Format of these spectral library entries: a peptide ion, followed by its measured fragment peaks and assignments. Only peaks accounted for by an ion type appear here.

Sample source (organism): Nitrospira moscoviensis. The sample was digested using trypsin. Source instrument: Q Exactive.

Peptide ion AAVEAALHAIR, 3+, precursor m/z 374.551
86.097 79 L/I immonium
102.055 18 E immonium
110.071 36 H immonium
115.086 100 a2
143.081 34 b2
175.118 56 y1
248.652 31 y4^2+
305.193 14 y5^2+
340.712 25 y6^2+
359.239 27 y3
496.296 53 y4
609.373 18 y5
680.410 22 y6
751.454 23 y7
880.492 30 y8
Conf.: very strong

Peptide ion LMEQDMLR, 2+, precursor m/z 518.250
84.045 7 E-18 immonium
86.097 100 L/I immonium
101.071 21 Q immonium
102.055 9 E immonium
104.053 13 M immonium
112.087 7 R-17 immonium
158.092 4 y1-17
175.118 33 y1
217.136 43 a2
245.131 9 b2
271.175 4 y2-17
288.202 9 y2
419.242 19 y3
534.267 8 y4
662.330 14 y5
773.350 5 y6-18
791.368 39 y6
Conf.: very strong

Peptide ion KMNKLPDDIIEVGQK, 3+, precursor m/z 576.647
129.102 100 y1-18
130.085 13 y1-17
147.112 18 y1
258.143 7 y2-17
332.190 10 y3
431.260 16 y4
471.739 5 b8^2+
557.286 14 y10^2+
560.302 15 y5
597.346 5 b5-18
673.388 16 y6
1038.519 7 b9-17
1113.583 7 y10
Conf.: very strong

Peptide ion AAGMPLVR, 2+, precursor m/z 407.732
70.065 31 P immonium
72.081 59 V immonium
86.097 57 L/I immonium
104.053 39 M immonium
112.087 6 R-17 immonium
115.086 86 a2
143.081 52 b2
158.091 8 y1-17
175.118 53 y1
183.149 7 internal-PL-28
200.102 83 b3
211.143 16 internal-PL
242.664 31 y4^2+
257.159 8 y2-17
274.186 6 y2
310.210 5 internal-PLV
387.271 9 y3
467.296 13 y4-17
484.321 100 y4
615.362 5 y5
672.382 36 y6
Conf.: very strong

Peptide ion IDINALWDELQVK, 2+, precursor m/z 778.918
129.102 36 y1-18
130.086 19 y1-17
147.112 36 y1
157.132 14 internal-AL-28
158.091 18 internal-NA-28
159.091 43 W immonium
185.128 13 internal-AL
186.086 45 internal-NA
200.138 12 internal-IN-28
201.122 64 a2
228.133 47 internal-IN
229.117 95 b2
242.149 30 internal-LQ
243.130 12 internal-EL
245.075 19 internal-DE
246.179 26 y2
299.169 88 internal-INA
302.113 15 internal-WD
342.201 22 b3
343.159 44 internal-DIN
353.180 15 internal-ELQ-18
356.227 28 y3-18
357.211 28 y3-17
358.158 20 internal-DEL
371.191 15 internal-ELQ
374.238 35 y3
414.195 75 internal-DINA
431.154 25 internal-WDE
486.215 13 internal-DELQ
487.323 40 y4
510.253 15 b5-17
527.281 30 b5
544.237 33 internal-LWDE
616.363 32 y5
731.389 54 y6
917.468 100 y7
1030.551 49 y8
1101.586 27 y9
1215.635 22 y10
Conf.: very strong